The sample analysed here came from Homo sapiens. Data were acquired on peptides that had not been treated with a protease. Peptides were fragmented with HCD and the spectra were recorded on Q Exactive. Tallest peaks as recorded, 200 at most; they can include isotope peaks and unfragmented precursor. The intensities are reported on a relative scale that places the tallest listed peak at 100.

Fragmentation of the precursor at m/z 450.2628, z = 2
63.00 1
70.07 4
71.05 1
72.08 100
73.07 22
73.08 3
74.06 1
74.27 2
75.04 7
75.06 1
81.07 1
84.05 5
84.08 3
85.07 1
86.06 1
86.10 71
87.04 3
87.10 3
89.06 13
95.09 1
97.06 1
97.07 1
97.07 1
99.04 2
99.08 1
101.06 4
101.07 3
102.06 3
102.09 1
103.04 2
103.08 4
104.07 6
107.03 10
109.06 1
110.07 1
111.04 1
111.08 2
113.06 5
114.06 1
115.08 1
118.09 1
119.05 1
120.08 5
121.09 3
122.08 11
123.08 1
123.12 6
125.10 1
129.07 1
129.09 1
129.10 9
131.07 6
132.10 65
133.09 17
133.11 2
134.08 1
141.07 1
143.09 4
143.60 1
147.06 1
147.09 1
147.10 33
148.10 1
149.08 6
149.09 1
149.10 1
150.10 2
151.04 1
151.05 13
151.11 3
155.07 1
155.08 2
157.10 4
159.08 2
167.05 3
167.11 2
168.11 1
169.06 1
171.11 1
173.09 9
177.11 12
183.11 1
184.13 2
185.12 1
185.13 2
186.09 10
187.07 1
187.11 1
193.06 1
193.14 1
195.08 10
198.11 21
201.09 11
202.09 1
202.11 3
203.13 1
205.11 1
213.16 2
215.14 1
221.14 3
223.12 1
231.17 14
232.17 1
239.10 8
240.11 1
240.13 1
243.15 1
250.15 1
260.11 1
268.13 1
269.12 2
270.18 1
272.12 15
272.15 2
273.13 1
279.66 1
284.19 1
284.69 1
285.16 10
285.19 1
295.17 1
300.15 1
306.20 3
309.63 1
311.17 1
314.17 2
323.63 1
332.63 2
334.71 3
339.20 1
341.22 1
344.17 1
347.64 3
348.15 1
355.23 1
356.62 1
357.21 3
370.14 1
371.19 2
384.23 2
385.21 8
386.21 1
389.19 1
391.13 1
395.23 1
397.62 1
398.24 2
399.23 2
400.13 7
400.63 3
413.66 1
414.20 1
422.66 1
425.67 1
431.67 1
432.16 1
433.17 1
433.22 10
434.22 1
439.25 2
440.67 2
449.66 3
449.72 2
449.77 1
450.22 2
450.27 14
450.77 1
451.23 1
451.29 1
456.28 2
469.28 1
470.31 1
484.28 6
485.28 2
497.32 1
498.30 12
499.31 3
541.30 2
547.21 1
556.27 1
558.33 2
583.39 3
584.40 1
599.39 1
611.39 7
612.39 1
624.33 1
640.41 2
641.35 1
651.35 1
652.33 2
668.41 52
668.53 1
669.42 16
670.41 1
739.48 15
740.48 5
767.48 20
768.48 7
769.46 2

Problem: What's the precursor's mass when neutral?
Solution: 898.511 Da, calculated as (m/z − 1.00728) × 2.

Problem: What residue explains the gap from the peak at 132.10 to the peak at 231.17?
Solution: The difference is 99.07, which corresponds to valine (V), residue mass 99.07.

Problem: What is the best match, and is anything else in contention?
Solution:
  AEALVGQVL (98%)

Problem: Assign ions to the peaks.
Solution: 72.08 V immonium, 73.08 V immonium 13C, 84.05 E-H2O immonium, 86.10 L/I immonium, 87.10 L/I immonium 13C, 101.07 Q immonium, 102.06 E immonium, 132.10 y1, 133.11 y1 13C, 173.09 a2, 201.09 b2, 202.09 b2 13C, 213.16 y2-H2O, 231.17 y2, 232.17 y2 13C, 270.18 int LVG, 272.12 b3, 273.13 b3 13C, 285.16 int VGQ, 314.17 int EAL, 341.22 y3-H2O, 357.21 a4, 384.23 int VGQV, 385.21 b4, 398.24 y4-H2O, 456.28 a5, 484.28 b5, 485.28 b5 13C, 541.30 b6, 652.33 b7-NH3
Likely co-fragmented peptide: REIVIGVL, 2+, precursor 449.79. Ions: 399.23 b3, 498.30 b4, 611.39 b5, 668.41 b6, 767.48 b7